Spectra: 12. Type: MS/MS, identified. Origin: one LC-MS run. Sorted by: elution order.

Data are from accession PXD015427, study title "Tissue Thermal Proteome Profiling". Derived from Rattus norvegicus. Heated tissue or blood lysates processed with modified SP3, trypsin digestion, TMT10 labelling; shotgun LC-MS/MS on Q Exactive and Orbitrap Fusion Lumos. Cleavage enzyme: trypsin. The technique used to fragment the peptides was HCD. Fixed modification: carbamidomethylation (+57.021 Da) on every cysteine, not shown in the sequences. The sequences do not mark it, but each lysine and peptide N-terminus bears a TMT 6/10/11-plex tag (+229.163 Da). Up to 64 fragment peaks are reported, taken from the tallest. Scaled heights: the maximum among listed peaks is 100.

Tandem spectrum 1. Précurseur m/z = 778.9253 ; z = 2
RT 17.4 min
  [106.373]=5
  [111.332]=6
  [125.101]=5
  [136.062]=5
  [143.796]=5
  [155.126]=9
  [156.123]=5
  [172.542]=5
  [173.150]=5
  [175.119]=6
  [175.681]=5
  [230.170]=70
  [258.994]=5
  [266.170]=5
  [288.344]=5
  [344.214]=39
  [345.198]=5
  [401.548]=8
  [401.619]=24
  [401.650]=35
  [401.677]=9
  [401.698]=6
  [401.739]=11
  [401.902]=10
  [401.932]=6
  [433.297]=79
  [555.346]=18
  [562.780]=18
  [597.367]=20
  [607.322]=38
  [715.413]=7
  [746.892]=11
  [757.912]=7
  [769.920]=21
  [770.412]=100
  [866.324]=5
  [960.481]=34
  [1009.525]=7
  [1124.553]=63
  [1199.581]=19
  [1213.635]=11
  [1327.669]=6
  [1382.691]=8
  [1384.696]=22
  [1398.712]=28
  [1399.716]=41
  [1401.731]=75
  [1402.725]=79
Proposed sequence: NPRPGEEDGK
Estimated confidence: 85%
Calculated mass: 1555.8360 Da
Matched intensity: 49%
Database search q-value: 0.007
Source protein: Guanylate kinase (Guk1, A6HEY0)
Annotated peaks: [(230.170, "whole tag"), (344.214, "b1"), (433.297, "y2"), (562.780, "b8^2"), (597.367, "b3"), (607.322, "y9^2"), (769.920, "precursor-H2O^2"), (770.412, "precursor-NH3^2"), (960.481, "y7"), (1009.525, "b7"), (1124.553, "b8"), (1213.635, "y9")]

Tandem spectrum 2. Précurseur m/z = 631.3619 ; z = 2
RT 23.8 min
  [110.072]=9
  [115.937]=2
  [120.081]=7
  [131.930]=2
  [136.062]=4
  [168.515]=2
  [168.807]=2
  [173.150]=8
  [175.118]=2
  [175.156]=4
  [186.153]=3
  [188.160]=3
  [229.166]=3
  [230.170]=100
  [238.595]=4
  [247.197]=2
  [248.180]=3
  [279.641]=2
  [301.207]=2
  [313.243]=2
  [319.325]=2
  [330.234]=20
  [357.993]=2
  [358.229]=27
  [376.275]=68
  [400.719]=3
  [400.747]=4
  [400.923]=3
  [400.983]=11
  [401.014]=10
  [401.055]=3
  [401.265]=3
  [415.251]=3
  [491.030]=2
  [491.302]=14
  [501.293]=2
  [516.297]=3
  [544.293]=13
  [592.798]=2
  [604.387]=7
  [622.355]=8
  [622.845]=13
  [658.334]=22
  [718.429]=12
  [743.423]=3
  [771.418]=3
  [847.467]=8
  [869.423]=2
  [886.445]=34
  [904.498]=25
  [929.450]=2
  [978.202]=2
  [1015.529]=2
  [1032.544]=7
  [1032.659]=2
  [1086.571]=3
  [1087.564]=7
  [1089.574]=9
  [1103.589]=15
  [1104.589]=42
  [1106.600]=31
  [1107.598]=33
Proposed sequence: QGENIDK
Estimated confidence: 99%
Calculated mass: 1260.7080 Da
Matched intensity: 59%
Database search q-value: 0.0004
Annotated peaks: [(230.170, "whole tag"), (330.234, "a1"), (358.229, "b1"), (376.275, "y1"), (415.251, "b2"), (491.302, "y2"), (516.297, "a3"), (544.293, "b3"), (604.387, "y3"), (622.355, "precursor-H2O^2"), (622.845, "precursor-NH3^2"), (658.334, "b4"), (718.429, "y4"), (743.423, "a5"), (771.418, "b5"), (847.467, "y5"), (869.423, "b6-NH3"), (886.445, "b6"), (904.498, "y6")]

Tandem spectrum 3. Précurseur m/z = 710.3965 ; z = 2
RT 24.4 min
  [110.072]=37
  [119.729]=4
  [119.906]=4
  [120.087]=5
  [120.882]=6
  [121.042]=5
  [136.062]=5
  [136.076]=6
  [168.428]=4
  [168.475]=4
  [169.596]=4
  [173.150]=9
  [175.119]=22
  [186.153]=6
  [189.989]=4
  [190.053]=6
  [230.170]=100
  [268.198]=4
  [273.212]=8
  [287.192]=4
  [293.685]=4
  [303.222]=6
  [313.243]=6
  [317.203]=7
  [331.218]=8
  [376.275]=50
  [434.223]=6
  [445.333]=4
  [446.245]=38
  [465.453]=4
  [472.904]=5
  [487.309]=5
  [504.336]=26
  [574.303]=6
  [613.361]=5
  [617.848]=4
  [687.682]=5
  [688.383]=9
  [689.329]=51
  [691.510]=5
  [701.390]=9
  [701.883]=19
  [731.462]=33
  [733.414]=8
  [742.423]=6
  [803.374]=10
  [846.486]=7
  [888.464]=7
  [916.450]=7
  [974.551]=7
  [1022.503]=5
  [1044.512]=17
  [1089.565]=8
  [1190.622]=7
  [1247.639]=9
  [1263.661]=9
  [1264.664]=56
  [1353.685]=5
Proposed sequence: TDQDNIQK
Estimated confidence: 99%
Calculated mass: 1418.7771 Da
Matched intensity: 56%
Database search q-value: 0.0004
Source protein: Rho GTPase-activating protein 5 (Arhgap5, A6HBI5)
Annotated peaks: [(230.170, "whole tag"), (303.222, "a1"), (331.218, "b1"), (376.275, "y1"), (446.245, "b2"), (487.309, "y2-NH3"), (504.336, "y2"), (574.303, "b3"), (689.329, "b4"), (701.390, "precursor-H2O^2"), (701.883, "precursor-NH3^2"), (731.462, "y4"), (803.374, "b5"), (846.486, "y5"), (888.464, "a6"), (916.450, "b6"), (974.551, "y6"), (1044.512, "b7"), (1089.565, "y7")]

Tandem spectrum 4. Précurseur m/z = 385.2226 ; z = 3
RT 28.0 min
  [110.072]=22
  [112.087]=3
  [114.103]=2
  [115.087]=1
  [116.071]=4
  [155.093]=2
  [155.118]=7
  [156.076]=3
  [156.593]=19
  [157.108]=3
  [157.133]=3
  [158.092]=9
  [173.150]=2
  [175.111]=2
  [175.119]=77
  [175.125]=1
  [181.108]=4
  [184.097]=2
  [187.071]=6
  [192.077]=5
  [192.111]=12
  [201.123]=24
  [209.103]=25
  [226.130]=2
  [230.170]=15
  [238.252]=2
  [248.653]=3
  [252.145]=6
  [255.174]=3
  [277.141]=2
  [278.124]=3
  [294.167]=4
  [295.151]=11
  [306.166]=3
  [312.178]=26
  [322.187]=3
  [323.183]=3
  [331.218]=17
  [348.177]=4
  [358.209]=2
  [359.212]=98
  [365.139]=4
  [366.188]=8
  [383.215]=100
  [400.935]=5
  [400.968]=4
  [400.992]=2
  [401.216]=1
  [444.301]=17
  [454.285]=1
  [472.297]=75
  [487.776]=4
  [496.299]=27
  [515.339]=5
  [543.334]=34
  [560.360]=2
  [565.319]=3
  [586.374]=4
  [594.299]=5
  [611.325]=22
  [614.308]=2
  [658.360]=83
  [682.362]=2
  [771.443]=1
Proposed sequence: ELADIAHR
Estimated confidence: 99%
Calculated mass: 1152.6454 Da
Matched intensity: 87%
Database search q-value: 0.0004
Annotated peaks: [(110.072, "imm. H"), (112.087, "imm. R-NH3"), (156.593, "y2^2"), (157.108, "y1-H2O"), (158.092, "y1-NH3"), (175.119, "y1"), (181.108, "int. AH-CO"), (187.071, "int. AD"), (192.111, "y3^2"), (209.103, "int. AH"), (230.170, "whole tag"), (248.653, "y4^2"), (294.167, "y2-H2O"), (295.151, "y2-NH3"), (306.166, "y5^2"), (312.178, "y2"), (322.187, "int. IAH"), (331.218, "a1"), (359.212, "b1"), (366.188, "y3-NH3"), (383.215, "y3"), (444.301, "a2"), (454.285, "b2-H2O"), (472.297, "b2"), (496.299, "y4"), (515.339, "a3"), (543.334, "b3"), (594.299, "y5-NH3"), (611.325, "y5"), (658.360, "b4"), (682.362, "y6"), (771.443, "b5")]

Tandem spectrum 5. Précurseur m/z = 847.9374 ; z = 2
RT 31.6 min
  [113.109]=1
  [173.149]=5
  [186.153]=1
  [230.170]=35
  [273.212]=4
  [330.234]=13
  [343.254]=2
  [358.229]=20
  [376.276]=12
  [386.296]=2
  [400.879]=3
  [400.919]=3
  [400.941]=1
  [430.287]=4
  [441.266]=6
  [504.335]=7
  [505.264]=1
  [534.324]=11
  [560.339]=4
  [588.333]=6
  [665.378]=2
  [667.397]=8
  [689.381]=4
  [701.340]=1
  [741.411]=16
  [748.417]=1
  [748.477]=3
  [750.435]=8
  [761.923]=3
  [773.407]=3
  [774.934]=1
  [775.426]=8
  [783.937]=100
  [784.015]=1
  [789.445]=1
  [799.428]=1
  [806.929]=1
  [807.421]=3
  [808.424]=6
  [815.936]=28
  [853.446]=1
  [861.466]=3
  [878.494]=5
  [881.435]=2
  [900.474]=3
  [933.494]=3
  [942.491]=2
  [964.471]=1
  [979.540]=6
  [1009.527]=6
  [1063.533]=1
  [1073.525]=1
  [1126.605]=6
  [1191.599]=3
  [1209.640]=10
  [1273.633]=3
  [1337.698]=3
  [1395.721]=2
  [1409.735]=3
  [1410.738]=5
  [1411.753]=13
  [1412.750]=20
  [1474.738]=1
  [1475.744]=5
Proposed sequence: QM[Oxidation]FTQM[Oxidation]YQK
Estimated confidence: 90%
Calculated mass: 1693.8573 Da
Matched intensity: 38%
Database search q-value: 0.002
Source protein: Annexin (Anxa7, F7F6D1)
Annotated peaks: [(230.170, "whole tag"), (330.234, "a1"), (358.229, "b1"), (376.276, "y1"), (441.266, "b2-CH4SO"), (504.335, "y2"), (505.264, "b2"), (588.333, "b3-CH4SO"), (667.397, "y3"), (689.381, "b4-CH4SO"), (750.435, "y4-CH4SO"), (815.936, "precursor-CH4SO^2"), (853.446, "a5"), (878.494, "y5-CH4SO"), (881.435, "b5"), (942.491, "y5"), (964.471, "b6-CH4SO"), (979.540, "y6-CH4SO"), (1126.605, "y7-CH4SO")]

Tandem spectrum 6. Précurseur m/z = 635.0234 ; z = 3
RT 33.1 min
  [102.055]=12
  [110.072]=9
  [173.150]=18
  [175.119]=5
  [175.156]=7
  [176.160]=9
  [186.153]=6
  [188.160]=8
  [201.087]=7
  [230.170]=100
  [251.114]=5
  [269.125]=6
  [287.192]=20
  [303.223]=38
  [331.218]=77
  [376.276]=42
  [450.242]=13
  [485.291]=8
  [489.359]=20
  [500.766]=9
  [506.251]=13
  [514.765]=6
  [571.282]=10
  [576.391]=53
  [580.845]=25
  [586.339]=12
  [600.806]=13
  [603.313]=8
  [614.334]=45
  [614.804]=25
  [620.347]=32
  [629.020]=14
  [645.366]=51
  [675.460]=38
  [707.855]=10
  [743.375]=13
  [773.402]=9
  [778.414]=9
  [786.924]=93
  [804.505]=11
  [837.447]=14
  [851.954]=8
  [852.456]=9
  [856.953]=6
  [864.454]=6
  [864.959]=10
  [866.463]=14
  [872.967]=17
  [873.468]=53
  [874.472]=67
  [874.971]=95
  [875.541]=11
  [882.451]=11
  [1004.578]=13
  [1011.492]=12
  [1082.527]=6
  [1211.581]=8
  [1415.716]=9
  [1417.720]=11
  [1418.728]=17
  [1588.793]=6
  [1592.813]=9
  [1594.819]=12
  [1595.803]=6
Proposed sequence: TPGEEREAEVSLK
Estimated confidence: 99%
Calculated mass: 1902.0464 Da
Matched intensity: 59%
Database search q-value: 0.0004
Source protein: PC4 and SFRS1-interacting protein (Psip1, Q812D1)
Annotated peaks: [(102.055, "imm. E"), (201.087, "int. EA"), (230.170, "whole tag"), (303.223, "a1"), (331.218, "b1"), (376.276, "y1"), (450.242, "b6^2"), (485.291, "b3"), (489.359, "y2"), (506.251, "b7-NH3^2"), (514.765, "b7^2"), (576.391, "y3"), (580.845, "y8^2"), (586.339, "a4"), (614.334, "b4"), (614.804, "b9^2"), (629.020, "precursor-H2O^3"), (645.366, "y9^2"), (675.460, "y4"), (707.855, "b11^2"), (743.375, "b5"), (778.414, "y12-NH3^2"), (786.924, "y12^2"), (804.505, "y5"), (875.541, "y6"), (882.451, "b6-NH3"), (1004.578, "y7"), (1011.492, "b7-NH3"), (1082.527, "b8-NH3"), (1211.581, "b9-NH3")]

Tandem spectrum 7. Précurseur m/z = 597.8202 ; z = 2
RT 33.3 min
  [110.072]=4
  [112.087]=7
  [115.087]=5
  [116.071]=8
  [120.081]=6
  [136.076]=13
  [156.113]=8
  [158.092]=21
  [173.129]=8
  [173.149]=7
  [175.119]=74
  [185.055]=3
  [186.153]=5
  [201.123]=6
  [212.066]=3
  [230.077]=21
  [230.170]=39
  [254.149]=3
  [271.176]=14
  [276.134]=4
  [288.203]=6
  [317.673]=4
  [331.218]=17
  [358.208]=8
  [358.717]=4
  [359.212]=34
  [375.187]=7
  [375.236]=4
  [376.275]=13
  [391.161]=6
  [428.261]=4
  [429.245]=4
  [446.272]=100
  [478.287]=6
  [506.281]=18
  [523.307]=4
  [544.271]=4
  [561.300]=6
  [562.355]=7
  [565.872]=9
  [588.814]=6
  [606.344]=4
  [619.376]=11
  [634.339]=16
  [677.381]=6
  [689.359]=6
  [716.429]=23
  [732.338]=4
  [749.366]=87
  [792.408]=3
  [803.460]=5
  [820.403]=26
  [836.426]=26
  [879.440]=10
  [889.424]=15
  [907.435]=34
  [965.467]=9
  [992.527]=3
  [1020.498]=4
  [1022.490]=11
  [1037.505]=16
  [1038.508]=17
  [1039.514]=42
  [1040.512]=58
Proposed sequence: EFQDASLR
Estimated confidence: 99%
Calculated mass: 1193.6243 Da
Matched intensity: 65%
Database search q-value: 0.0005
Annotated peaks: [(112.087, "imm. R-NH3"), (120.081, "imm. F"), (158.092, "y1-NH3"), (173.129, "int. SL-CO"), (175.119, "y1"), (201.123, "int. SL"), (230.170, "whole tag"), (271.176, "y2-NH3"), (276.134, "int. FQ"), (288.203, "y2"), (331.218, "a1"), (358.208, "y3-NH3"), (359.212, "b1"), (375.236, "y3"), (391.161, "int. FQD"), (428.261, "y4-H2O"), (429.245, "y4-NH3"), (446.272, "y4"), (478.287, "a2"), (506.281, "b2"), (544.271, "y5-NH3"), (561.300, "y5"), (588.814, "precursor-H2O^2"), (606.344, "a3"), (634.339, "b3"), (689.359, "y6"), (732.338, "b4-NH3"), (749.366, "b4"), (792.408, "a5"), (820.403, "b5"), (836.426, "y7"), (879.440, "a6"), (889.424, "b6-H2O"), (907.435, "b6")]

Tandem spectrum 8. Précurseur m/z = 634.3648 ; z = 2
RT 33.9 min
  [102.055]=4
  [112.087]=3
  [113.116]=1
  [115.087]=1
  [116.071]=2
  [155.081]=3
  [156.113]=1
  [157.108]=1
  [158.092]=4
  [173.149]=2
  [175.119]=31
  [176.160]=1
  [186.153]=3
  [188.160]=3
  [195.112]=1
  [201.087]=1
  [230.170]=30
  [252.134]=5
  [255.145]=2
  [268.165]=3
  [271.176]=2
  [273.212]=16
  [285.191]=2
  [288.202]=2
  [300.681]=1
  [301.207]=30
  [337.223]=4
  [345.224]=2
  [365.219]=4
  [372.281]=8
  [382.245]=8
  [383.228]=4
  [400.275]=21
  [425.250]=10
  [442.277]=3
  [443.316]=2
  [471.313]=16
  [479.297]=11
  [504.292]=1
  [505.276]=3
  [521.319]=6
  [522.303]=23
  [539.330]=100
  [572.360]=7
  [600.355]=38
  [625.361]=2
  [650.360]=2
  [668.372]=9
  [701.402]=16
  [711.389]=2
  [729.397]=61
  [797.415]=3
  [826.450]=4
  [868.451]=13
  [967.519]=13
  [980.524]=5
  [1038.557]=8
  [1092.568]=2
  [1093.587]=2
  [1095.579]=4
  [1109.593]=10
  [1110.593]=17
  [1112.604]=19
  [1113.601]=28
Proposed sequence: AVAEEPPGLR
Estimated confidence: 99%
Calculated mass: 1266.7135 Da
Matched intensity: 77%
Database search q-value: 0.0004
Source protein: ATP-binding cassette sub-family F member 1 (Abcf1, Q6MG08)
Annotated peaks: [(102.055, "imm. E"), (112.087, "imm. R-NH3"), (155.081, "int. PG"), (157.108, "y1-H2O"), (158.092, "y1-NH3"), (175.119, "y1"), (195.112, "int. PP"), (201.087, "int. AE"), (230.170, "whole tag"), (252.134, "int. PPG"), (268.165, "int. PGL"), (271.176, "y2-NH3"), (273.212, "a1"), (288.202, "y2"), (301.207, "b1"), (345.224, "y3"), (365.219, "int. PPGL"), (372.281, "a2"), (400.275, "b2"), (425.250, "y4-NH3"), (442.277, "y4"), (443.316, "a3"), (471.313, "b3"), (522.303, "y5-NH3"), (539.330, "y5"), (572.360, "a4"), (600.355, "b4"), (625.361, "precursor-H2O^2"), (650.360, "y6-H2O"), (668.372, "y6"), (701.402, "a5"), (711.389, "b5-H2O"), (729.397, "b5"), (797.415, "y7"), (826.450, "b6"), (868.451, "y8"), (967.519, "y9"), (980.524, "b8")]

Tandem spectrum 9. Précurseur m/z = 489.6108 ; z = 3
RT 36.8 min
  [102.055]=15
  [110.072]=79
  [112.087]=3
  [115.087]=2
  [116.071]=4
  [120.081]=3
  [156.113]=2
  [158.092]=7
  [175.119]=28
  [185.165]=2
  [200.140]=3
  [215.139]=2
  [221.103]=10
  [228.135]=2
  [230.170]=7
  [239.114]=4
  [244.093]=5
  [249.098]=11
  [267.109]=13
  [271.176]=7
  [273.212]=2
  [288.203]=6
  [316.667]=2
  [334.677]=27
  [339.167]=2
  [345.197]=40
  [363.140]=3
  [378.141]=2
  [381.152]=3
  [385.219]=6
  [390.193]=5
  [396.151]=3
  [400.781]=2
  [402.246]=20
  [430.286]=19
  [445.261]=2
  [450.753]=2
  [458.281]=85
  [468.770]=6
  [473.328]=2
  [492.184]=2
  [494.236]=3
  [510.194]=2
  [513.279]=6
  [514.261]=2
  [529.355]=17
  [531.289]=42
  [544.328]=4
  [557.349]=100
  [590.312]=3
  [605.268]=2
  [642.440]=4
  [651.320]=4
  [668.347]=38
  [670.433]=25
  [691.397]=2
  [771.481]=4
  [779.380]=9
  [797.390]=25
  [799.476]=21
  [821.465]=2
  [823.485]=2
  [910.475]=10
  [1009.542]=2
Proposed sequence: DLVIEHENLR
Estimated confidence: 99%
Calculated mass: 1465.8092 Da
Matched intensity: 93%
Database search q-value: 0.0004
Source protein: GRIP and coiled-coil domain-containing protein 2 (Gcc2, D3ZZL9)
Annotated peaks: [(102.055, "imm. E"), (110.072, "imm. H"), (112.087, "imm. R-NH3"), (158.092, "y1-NH3"), (175.119, "y1"), (200.140, "int. NL-CO"), (228.135, "int. NL"), (230.170, "whole tag"), (239.114, "int. EH-CO"), (244.093, "int. EN"), (249.098, "int. EH-H2O"), (267.109, "int. EH"), (271.176, "y2-NH3"), (288.203, "y2"), (334.677, "y5^2"), (345.197, "b1"), (363.140, "int. HEN-H2O"), (378.141, "int. EHE-H2O"), (381.152, "int. HEN"), (385.219, "y3-NH3"), (390.193, "y6-H2O^2"), (396.151, "int. EHE"), (402.246, "y3"), (430.286, "a2"), (458.281, "b2"), (468.770, "b6^2"), (494.236, "int. HENL"), (510.194, "int. EHEN"), (513.279, "y4-H2O"), (514.261, "y4-NH3"), (529.355, "a3"), (531.289, "y4"), (557.349, "b3"), (590.312, "b8^2"), (642.440, "a4"), (651.320, "y5-NH3"), (668.347, "y5"), (670.433, "b4"), (771.481, "a5"), (779.380, "y6-H2O"), (797.390, "y6"), (799.476, "b5"), (910.475, "y7"), (1009.542, "y8")]

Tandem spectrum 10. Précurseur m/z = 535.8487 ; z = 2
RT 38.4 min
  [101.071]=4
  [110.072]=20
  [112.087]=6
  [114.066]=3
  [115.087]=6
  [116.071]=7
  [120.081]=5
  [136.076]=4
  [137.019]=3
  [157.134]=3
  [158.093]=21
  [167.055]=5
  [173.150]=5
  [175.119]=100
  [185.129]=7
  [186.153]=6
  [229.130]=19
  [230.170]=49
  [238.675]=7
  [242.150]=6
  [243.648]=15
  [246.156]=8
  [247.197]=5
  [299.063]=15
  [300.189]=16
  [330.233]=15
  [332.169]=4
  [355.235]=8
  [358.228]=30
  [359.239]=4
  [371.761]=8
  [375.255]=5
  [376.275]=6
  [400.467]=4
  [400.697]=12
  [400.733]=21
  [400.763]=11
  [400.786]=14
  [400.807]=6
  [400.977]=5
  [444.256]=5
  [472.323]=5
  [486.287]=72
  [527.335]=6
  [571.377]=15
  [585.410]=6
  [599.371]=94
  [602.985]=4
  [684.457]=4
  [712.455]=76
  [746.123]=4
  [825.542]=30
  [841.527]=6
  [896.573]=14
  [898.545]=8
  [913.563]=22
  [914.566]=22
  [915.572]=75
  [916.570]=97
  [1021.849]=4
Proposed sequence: QQLILAR
Estimated confidence: 99%
Calculated mass: 1069.6811 Da
Matched intensity: 56%
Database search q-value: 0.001
Source protein: 26S proteasome non-ATPase regulatory subunit 8 (Psmd8, F1LMQ3)
Annotated peaks: [(101.071, "imm. Q"), (112.087, "imm. R-NH3"), (157.134, "int. LA-CO"), (158.093, "y1-NH3"), (175.119, "y1"), (185.129, "int. LA"), (229.130, "y2-NH3"), (230.170, "whole tag"), (242.150, "int. QL"), (246.156, "y2"), (330.233, "a1"), (355.235, "int. QLI"), (358.228, "b1"), (359.239, "y3"), (472.323, "y4"), (486.287, "b2"), (527.335, "precursor-NH3^2"), (571.377, "a3"), (585.410, "y5"), (599.371, "b3"), (684.457, "a4"), (712.455, "b4"), (825.542, "b5"), (896.573, "b6")]

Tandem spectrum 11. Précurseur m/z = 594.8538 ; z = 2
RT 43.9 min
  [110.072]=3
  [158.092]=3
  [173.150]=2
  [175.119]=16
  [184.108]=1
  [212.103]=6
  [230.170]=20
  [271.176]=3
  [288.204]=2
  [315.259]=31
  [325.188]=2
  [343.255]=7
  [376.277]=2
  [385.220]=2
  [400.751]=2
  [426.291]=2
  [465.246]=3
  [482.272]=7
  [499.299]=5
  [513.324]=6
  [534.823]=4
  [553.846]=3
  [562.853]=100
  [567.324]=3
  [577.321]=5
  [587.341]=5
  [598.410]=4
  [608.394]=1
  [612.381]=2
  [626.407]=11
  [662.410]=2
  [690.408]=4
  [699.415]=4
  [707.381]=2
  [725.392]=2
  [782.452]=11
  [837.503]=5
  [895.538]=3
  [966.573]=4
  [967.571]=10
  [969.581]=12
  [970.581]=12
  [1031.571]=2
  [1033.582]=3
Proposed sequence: IM[Oxidation]SIPNLR
Estimated confidence: 90%
Runners-up: LM[Oxidation]SLPNIR, probability 10%
Leucine and isoleucine cannot be told apart here.
Calculated mass: 1187.6899 Da
Matched intensity: 74%
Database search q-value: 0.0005
Annotated peaks under the best match: [(158.092, "y1-NH3"), (175.119, "y1"), (230.170, "whole tag"), (271.176, "y2-NH3"), (288.204, "y2"), (315.259, "a1"), (325.188, "int. IPN"), (343.255, "b1"), (385.220, "y3-NH3"), (426.291, "b2-CH4SO"), (482.272, "y4-NH3"), (499.299, "y4"), (513.324, "b3-CH4SO"), (562.853, "precursor-CH4SO^2"), (577.321, "b3"), (612.381, "y5"), (626.407, "b4-CH4SO"), (662.410, "a4"), (690.408, "b4"), (699.415, "y6"), (782.452, "y7-CH4SO"), (837.503, "b6-CH4SO")]

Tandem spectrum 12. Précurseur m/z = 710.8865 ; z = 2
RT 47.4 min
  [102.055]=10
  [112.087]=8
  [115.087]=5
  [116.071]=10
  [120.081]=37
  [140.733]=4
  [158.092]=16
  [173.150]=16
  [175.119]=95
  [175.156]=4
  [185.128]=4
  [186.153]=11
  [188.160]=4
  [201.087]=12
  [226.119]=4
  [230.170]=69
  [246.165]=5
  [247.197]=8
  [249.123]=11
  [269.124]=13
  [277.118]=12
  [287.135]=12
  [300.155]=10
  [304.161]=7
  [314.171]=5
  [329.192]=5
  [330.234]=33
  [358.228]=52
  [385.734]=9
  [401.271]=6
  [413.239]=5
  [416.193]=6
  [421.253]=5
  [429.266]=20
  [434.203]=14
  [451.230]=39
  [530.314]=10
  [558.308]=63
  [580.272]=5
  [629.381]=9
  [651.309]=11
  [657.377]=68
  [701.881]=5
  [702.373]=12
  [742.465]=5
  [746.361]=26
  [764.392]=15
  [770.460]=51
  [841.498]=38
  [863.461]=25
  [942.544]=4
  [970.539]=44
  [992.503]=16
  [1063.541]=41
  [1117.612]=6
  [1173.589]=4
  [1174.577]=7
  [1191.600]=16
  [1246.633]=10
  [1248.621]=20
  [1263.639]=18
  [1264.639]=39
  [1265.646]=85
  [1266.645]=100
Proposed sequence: QAEVLAEFER
Estimated confidence: 99%
Calculated mass: 1419.7561 Da
Matched intensity: 68%
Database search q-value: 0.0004
Source protein: U4/U6 small nuclear ribonucleoprotein Prp4 (Prpf4, D4A7J8)
Annotated peaks: [(102.055, "imm. E"), (112.087, "imm. R-NH3"), (120.081, "imm. F"), (158.092, "y1-NH3"), (175.119, "y1"), (185.128, "int. LA"), (201.087, "int. AE"), (230.170, "whole tag"), (249.123, "int. EF-CO"), (277.118, "int. EF"), (287.135, "y2-NH3"), (300.155, "int. AEV"), (304.161, "y2"), (314.171, "int. LAE"), (330.234, "a1"), (358.228, "b1"), (401.271, "a2"), (413.239, "int. AEVL"), (429.266, "b2"), (434.203, "y3-NH3"), (451.230, "y3"), (530.314, "a3"), (558.308, "b3"), (580.272, "y4"), (629.381, "a4"), (651.309, "y5"), (657.377, "b4"), (701.881, "precursor-H2O^2"), (702.373, "precursor-NH3^2"), (742.465, "a5"), (764.392, "y6"), (770.460, "b5"), (841.498, "b6"), (863.461, "y7"), (942.544, "a7"), (970.539, "b7"), (992.503, "y8"), (1063.541, "y9"), (1117.612, "b8")]